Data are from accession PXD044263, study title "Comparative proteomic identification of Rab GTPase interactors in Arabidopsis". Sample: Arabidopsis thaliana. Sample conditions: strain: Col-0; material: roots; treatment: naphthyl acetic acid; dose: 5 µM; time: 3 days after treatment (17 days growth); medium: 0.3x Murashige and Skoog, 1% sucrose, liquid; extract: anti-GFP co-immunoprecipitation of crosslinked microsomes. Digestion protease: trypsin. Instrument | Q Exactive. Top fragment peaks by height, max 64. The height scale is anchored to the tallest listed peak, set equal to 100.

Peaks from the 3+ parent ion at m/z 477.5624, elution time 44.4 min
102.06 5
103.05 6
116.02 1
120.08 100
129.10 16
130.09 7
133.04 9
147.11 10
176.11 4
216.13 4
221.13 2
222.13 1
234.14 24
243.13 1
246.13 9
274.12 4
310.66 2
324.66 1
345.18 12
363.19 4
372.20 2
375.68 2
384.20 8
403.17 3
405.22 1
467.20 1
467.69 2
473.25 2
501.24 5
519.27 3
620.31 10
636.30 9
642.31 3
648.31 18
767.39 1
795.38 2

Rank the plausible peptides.
FTRNEFC[+57.0215]LESK (99%)

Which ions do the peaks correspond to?
immonium F = 120.08 | y2 = 234.14 | b5 = 648.31 | y1-H2O = 129.10 | y3-H2O = 345.18 | a5 = 620.31 | y1 = 147.11 | int C[+57.0215]L-CO = 246.13 | immonium C(cam) = 133.04 | y5 = 636.30 | y1-NH3 = 130.09 | int TRNE = 501.24 | immonium E = 102.06 | y3 = 363.19 | y2-H2O = 216.13 | int C[+57.0215]L = 274.12 | b4 = 519.27 | int C[+57.0215]LE = 403.17 | y10^2 = 642.31 | int TRN = 372.20 | b6 = 795.38 | a2 = 221.13 | b3 = 405.22 | b5^2 = 324.66 | a6 = 767.39 | int LE = 243.13

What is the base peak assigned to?
The annotation at m/z 120.08 is immonium F, which stands for the immonium ion of phenylalanine.

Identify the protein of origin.
Ras-related protein RABA2a (RABA2A, O04486), residues 32 to 42; number of other genes with the same peptide: 4.